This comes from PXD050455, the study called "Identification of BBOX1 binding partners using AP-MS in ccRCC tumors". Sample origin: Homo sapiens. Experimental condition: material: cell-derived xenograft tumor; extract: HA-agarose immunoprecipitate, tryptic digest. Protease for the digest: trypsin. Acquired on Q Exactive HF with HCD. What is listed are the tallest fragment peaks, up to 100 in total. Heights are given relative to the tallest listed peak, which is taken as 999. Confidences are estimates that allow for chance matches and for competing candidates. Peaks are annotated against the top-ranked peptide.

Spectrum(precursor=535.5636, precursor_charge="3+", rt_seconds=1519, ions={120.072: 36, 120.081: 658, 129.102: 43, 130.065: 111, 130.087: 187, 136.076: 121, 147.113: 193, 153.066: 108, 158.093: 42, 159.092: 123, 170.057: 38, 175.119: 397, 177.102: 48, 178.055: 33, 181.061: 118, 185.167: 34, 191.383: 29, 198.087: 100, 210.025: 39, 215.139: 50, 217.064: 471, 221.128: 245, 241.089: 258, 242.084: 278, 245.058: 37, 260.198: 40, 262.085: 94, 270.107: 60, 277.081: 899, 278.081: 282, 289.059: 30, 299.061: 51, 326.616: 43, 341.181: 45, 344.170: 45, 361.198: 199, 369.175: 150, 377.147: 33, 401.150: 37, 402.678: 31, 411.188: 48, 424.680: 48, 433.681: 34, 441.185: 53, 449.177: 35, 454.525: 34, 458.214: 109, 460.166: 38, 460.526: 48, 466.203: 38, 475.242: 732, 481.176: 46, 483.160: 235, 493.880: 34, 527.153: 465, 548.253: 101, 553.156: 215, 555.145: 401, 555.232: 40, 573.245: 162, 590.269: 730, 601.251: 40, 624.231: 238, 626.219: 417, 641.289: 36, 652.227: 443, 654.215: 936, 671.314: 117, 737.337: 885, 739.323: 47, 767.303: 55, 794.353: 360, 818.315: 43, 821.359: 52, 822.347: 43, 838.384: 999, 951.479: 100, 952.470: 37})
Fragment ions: 120.081 = Imm-F, 158.093 = y1-NH3+, 159.092 = Imm-W, 175.119 = y1+, 198.087 = b2-CH4SO+, 215.139 = int(IT), 245.058 = b2-NH3+, 262.085 = b2+, 344.170 = y2-NH3+, 361.198 = y2+, 369.175 = y5++, 377.147 = int(FDN), 411.188 = y6-NH3++, 458.214 = y3-NH3+, 475.242 = y3+, 527.153 = a5+, 555.145 = b5+, 573.245 = y4-NH3+, 590.269 = y4+, 626.219 = a6+, 654.215 = b6+, 737.337 = y5+, 767.303 = b7+, 821.359 = y6-NH3+, 838.384 = y6+, 951.479 = y7+
Best hit: M[+15.9949]NPGDVITFDNWR, carrying an aluminium ion in place of three protons (+23.958 Da) at an undetermined site - 0.90
Taxon: Homo sapiens
Observed mass: 1603.669 Da